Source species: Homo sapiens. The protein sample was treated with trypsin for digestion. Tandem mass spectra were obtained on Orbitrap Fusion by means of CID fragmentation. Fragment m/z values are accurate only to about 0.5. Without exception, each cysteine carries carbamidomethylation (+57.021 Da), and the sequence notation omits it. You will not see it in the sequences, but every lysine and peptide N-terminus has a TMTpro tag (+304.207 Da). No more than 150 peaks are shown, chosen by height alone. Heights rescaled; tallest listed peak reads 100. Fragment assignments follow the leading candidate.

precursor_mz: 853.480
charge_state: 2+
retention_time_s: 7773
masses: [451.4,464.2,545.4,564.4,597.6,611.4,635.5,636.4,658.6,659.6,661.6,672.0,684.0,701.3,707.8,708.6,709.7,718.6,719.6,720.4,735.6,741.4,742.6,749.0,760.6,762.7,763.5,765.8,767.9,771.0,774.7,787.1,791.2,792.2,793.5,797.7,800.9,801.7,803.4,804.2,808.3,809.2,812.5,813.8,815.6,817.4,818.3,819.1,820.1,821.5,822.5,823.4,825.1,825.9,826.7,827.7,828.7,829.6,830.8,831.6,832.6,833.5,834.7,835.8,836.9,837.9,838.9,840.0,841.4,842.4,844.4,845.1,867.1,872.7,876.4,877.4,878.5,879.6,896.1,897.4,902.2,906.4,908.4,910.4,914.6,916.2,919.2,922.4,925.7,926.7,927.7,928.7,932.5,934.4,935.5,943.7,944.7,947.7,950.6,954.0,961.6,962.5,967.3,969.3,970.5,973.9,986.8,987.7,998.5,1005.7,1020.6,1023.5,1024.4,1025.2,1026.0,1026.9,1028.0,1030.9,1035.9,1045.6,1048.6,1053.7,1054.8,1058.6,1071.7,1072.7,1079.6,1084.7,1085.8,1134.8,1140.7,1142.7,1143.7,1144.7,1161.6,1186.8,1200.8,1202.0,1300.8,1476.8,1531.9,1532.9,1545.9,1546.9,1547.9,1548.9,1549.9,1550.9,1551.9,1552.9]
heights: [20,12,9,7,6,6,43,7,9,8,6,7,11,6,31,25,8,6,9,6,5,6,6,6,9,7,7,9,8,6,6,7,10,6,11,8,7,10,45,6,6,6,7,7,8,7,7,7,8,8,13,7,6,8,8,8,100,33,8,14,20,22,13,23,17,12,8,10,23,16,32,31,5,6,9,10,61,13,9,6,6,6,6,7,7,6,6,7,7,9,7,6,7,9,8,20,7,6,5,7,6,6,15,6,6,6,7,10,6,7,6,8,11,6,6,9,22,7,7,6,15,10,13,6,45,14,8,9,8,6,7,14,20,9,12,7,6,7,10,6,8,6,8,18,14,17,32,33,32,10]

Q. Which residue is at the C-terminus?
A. Arginine, R.

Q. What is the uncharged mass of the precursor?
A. With 1.00728 as the proton mass, (m/z − 1.00728) × 2 = 1704.945 Da.

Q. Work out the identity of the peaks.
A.
y5 545.4
y6 +I 658.6
y8 +GL 828.7
y9 +D 943.7
y10 +Q 1071.7
y11 +D 1186.8
y12 +N 1300.8
b3 +TND 635.5
b4 +Q 763.5
b5 +D 878.5
b7 +GL 1048.6
b8 +I 1161.6
b12 1531.9
y9-H2O 925.7
y10-H2O 1053.7
b8-H2O 1143.7
a4 735.6
a7 1020.6
p-H2O(2+) 844.4
b3 iso1 636.4
y8 iso1 829.6
b5 iso1 879.6
y9 iso1 944.7
y10 iso1 1072.7
b12 iso1 1532.9

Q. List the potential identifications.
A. TNDQDGLISGILR - 99%

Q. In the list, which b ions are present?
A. b3, b4, b5, b7, b8 and b12.

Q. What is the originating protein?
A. TBC1 domain family member 15 (TBC1D15, Q8TC07), residues 27 to 39.

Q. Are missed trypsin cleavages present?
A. None present.

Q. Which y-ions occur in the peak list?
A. y5, y6, y8, y9, y10, y11 and y12.